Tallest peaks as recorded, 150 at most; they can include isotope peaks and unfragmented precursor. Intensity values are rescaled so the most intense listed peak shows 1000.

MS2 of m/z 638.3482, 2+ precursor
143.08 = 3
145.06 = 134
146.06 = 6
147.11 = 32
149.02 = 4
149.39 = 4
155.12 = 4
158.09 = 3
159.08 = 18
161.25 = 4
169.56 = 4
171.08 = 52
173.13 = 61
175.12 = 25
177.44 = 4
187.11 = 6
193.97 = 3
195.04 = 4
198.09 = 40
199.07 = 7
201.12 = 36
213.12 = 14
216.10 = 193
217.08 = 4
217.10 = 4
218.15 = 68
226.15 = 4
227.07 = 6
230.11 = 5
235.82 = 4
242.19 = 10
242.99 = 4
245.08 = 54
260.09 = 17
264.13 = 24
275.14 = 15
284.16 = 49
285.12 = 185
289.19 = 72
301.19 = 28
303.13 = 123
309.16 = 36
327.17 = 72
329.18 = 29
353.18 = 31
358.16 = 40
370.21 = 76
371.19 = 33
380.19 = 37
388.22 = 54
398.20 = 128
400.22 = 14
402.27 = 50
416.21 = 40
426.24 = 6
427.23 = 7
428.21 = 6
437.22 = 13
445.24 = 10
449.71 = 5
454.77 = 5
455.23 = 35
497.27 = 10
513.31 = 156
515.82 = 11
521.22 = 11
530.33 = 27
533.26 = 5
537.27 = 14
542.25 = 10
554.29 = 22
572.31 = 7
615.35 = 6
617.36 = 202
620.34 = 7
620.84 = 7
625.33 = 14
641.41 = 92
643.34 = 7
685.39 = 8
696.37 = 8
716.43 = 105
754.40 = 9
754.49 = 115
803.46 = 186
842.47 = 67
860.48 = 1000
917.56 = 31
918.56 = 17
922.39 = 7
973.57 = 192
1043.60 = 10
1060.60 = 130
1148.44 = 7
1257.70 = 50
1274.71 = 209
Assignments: [(143.08, "int. AA"), (145.06, "b2"), (146.06, "b2 13C"), (147.11, "y1"), (159.08, "int. AS"), (187.11, "int. SV"), (198.09, "b3-18"), (201.12, "y2-17"), (216.10, "b3"), (217.10, "b3 13C"), (218.15, "y2"), (275.14, "a4"), (285.12, "b4-18"), (289.19, "y3"), (303.13, "b4"), (329.18, "int. SQL"), (388.22, "a5"), (398.20, "b5-18"), (400.22, "int. SQLA"), (402.27, "y4"), (416.21, "b5"), (455.23, "b6-18"), (530.33, "y5"), (542.25, "b7-18"), (617.36, "y6"), (716.43, "y7"), (803.46, "y8"), (842.47, "y9-18"), (860.48, "y9"), (973.57, "y10"), (1060.60, "y11")]
Possible peptides:
1. SGASLGSVSQLAAK (prob. 0.99)
Elemental formula: C53H94N16O20
Matched intensity: 66%
Backbone bonds with an ion: 12 of 13
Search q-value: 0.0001
Organism: Mus musculus
Precursor neutral mass: 1274.682 Da
Residues the ladder does not order: S1-G2

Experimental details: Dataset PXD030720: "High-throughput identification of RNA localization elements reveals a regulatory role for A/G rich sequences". organism=Mus musculus. Experimental condition: material: RNA pull-down eluate from differentiated neuronal cell lysate; extract: desthiobiotinylated RNA affinity purification. Protease: trypsin. Acquired on Q Exactive HF. Charge deconvolution was applied to those fragments whose charge was readable.